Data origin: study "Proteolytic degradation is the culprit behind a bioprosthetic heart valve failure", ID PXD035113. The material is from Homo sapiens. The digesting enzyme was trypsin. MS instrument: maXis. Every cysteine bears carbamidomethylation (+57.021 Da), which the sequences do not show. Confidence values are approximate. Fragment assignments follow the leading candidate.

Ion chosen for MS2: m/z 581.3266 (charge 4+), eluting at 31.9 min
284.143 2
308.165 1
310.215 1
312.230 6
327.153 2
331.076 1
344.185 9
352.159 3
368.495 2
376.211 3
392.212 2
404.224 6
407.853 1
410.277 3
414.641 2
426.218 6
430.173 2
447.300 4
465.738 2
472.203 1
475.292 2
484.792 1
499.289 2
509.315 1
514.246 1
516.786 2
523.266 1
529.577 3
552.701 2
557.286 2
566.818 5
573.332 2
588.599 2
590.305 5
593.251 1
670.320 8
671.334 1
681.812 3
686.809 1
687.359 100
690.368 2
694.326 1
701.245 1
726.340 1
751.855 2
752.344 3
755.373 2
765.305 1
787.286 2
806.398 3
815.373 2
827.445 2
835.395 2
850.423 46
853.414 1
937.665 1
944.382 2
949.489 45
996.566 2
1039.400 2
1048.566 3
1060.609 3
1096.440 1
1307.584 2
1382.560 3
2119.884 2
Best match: no peptide assigned
Observed mass: 2321.277 Da